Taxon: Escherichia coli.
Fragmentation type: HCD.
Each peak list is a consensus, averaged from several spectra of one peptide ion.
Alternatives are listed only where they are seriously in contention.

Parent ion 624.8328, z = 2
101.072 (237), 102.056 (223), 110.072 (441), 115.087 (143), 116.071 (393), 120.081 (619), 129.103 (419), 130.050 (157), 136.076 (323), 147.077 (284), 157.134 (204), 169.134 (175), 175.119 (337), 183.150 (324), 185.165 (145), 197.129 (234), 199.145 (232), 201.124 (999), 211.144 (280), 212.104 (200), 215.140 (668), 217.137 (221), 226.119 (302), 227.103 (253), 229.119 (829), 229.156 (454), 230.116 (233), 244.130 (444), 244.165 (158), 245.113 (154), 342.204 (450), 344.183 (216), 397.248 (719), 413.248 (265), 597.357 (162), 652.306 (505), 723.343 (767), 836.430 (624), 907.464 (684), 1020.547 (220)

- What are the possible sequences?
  {"DIIALAYQEGR": 0.99}

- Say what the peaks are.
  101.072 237 imm. Q
102.056 223 imm. E
110.072 441 ?
115.087 143 ?
116.071 393 ?
120.081 619 ?
129.103 419 ?
130.050 157 ?
136.076 323 imm. Y
147.077 284 ?
157.134 204 ?
169.134 175 ?
175.119 337 y1
183.150 324 ?
185.165 145 ?
197.129 234 ?
199.145 232 ?
201.124 999 a2
211.144 280 ?
212.104 200 ?
215.140 668 ?
217.137 221 ?
226.119 302 ?
227.103 253 ?
229.119 829 b2
229.156 454 ?
230.116 233 ?
244.130 444 ?
244.165 158 ?
245.113 154 ?
342.204 450 b3
344.183 216 ?
397.248 719 ?
413.248 265 ?
597.357 162 b6
652.306 505 y5
723.343 767 y6
836.430 624 y7
907.464 684 y8
1020.547 220 y9

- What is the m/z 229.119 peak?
  The peak at m/z 229.119 is the ion b2, which here means the first 2 residues (DI), charge 1+.

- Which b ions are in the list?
  b2, b3 and b6.